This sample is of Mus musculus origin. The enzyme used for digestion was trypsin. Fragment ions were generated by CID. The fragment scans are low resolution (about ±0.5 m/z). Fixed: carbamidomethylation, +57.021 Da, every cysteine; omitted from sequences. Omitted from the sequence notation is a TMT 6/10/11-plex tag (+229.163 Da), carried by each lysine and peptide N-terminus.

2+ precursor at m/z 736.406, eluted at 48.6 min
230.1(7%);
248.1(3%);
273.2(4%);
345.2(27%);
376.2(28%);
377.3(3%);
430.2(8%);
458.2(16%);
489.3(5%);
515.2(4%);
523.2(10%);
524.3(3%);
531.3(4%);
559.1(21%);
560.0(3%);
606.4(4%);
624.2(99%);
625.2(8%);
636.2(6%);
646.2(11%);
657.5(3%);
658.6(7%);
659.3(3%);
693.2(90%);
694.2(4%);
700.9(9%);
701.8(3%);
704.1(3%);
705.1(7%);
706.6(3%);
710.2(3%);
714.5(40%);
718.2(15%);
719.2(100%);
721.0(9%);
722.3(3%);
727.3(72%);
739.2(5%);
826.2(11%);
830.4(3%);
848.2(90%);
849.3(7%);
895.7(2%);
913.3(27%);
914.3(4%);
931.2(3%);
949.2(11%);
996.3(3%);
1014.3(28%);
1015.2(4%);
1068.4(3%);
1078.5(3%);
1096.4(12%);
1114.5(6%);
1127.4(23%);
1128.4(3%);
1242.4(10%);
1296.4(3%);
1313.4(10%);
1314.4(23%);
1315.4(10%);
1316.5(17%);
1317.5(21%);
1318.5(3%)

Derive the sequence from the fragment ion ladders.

A precursor at m/z 736.406 with charge 2+ means a neutral mass of 1470.797 Da.

The y-ion series, read from the C-terminus, with a start of 19.018 (water plus a proton):
y1 376.2: +357.2 = K(+229.16)
y2 523.2: +147.0 = F
y3 624.2: +101.0 = T
y4 739.2: +115.0 = D
y5 826.2: +87.0 = S
y6 913.3: +87.1 = S
y7 1014.3: +101.0 = T
y8 1127.4: +113.1 = L/I
Step from the final y ion to the whole peptide (MH+): 344.4 = D with the terminal +229.16

b ladder as read from the N-terminus, with a proton (1.007) as the base:
b1 345.2: +344.2 = D with the terminal +229.16
b2 458.2: +113.0 = L/I
b3 559.1: +100.9 = T
b4 646.2: +87.1 = S
b6 848.2: +202.0 = a gap that may be A + M, or D + S, or T + T (this step gives no order)
b7 949.2: +101.0 = T
b8 1096.4: +147.2 = F
MH+ - H2O - last b ion: 357.4 = K(+229.16)

The matched sequence, DLTSSDTFK, has a theoretical mass of 1470.797 Da. Caveat: nothing in these steps tells L from I.

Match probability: 99%
Assigned peaks: y1 at 376.2 | y2 at 523.2 | y3 at 624.2 | y4 at 739.2 | y5 at 826.2 | y6 at 913.3 | y7 at 1014.3 | y8 at 1127.4 | b1 at 345.2 | b2 at 458.2 | b3 at 559.1 | b4 at 646.2 | b6 at 848.2 | b7 at 949.2 | b8 at 1096.4 | y4-NH3 at 722.3 | y7-H2O at 996.3 | b6-H2O at 830.4 | b7-H2O at 931.2 | b8-H2O at 1078.5 | a2 at 430.2 | a3 at 531.3 | a8 at 1068.4 | prec-H2O 2+ at 727.3 | y1 13C at 377.3 | y2 13C at 524.3 | b3 13C at 560.0 | y3 13C at 625.2 | b6 13C at 849.3 | y6 13C at 914.3 | y7 13C at 1015.2 | y8 13C at 1128.4